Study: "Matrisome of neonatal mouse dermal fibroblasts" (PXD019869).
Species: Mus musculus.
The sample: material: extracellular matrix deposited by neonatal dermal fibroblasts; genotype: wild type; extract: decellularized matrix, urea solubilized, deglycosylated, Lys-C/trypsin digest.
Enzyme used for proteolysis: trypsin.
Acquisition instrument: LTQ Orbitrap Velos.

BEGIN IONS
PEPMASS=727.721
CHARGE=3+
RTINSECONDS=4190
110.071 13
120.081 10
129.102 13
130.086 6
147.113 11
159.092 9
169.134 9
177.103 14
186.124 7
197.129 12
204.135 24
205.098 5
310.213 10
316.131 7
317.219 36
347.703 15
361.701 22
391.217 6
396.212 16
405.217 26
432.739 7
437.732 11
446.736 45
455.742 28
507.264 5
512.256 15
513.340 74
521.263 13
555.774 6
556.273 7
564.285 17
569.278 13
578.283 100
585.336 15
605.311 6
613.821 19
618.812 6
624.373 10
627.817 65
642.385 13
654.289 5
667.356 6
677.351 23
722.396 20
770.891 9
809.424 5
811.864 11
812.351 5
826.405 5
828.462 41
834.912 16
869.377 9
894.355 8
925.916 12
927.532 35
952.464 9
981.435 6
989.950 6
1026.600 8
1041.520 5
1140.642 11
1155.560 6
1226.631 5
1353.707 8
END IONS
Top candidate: LRDVTHSTMNVVWEPVLGK [99%]
Modified residues: none | Calculated mass: 2180.1412 Da | Intensity explained: 79% | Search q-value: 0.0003 | From protein: Collagen alpha-1(XII) chain (Col12a1, Q60847) | Protein positions: 1574-1592 | Organism: Mus musculus
Interpreted peaks: y1 +K (147.113), y2 +G (204.135), y3 +L (317.219), y5 +PV (513.340), y6 +E (642.385), y7 +W (828.462), y8 +V (927.532), y9 +V (1026.600), y10 +N (1140.642), b5 (585.336), b6 +H (722.396), b6++ (361.701), b7 +S (809.424), b7++ (405.217), b8++ +T (455.742), b9 +M (1041.520), b9++ (521.263), b10 +N (1155.560), b10++ (578.283), b11++ +V (627.817), b12 +V (1353.707), b12++ (677.351), b14++ +WE (834.912), y1-H2O (129.102), y1-NH3 (130.086), y2-H2O (186.124), y6-H2O (624.373), b7-H2O++ (396.212), b8-H2O++ (446.736), b9-H2O++ (512.256), b10-H2O++ (569.278), b11-H2O++ (618.812), b14-NH3++ (826.405), internal PV-CO (169.134), internal PV (197.129), internal PVL (310.213), internal WE (316.131), H immonium (110.071), W immonium (159.092)